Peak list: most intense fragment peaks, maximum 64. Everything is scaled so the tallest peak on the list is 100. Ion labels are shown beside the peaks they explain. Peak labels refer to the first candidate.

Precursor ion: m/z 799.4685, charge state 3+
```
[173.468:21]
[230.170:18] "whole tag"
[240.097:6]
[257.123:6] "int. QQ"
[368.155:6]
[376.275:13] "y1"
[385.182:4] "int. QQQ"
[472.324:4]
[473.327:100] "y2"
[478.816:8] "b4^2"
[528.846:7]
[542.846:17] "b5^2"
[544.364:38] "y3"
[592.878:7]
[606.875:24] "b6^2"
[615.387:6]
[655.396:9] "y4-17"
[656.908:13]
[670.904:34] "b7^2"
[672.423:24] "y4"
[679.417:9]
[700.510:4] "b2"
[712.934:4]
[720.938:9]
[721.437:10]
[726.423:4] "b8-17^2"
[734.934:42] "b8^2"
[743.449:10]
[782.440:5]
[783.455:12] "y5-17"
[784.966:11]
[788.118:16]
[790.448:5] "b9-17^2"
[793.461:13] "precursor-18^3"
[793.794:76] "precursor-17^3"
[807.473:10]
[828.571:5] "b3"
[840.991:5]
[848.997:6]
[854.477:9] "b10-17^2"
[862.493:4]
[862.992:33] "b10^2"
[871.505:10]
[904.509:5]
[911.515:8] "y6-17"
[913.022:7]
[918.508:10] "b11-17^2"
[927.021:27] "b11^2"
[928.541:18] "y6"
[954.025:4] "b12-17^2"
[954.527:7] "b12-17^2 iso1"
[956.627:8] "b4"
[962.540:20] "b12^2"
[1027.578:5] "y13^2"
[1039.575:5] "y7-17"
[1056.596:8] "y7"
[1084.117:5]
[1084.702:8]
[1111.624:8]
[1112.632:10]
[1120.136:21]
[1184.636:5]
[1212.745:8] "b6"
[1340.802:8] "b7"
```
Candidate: (+229.16)-LK(+229.16)QQQQQQQQQAPK(+229.16)
Probability correct: 0.99
Formula: C95[13C]12H181N28[15N]3O30
Precursor mass error: -2.8 ppm
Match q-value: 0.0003
Protein: Valine--tRNA ligase, mitochondrial (CTHT_0011860, G0S102)
Location: 45-58
Taxon: Chaetomium thermophilum

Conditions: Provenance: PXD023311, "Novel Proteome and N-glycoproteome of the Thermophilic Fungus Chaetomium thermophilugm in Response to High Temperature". organism=Thermochaetoides thermophila. Sample conditions: strain: CGMCC 3.17990; material: mycelium; medium: CCM medium; time: 3 days growth; temperature: 30, 50 and 55 °C mixed in one TMT set; fraction: 6. The sample was digested using trypsin. For these measurements the instrument was Q Exactive Plus and fragmentation was done by HCD.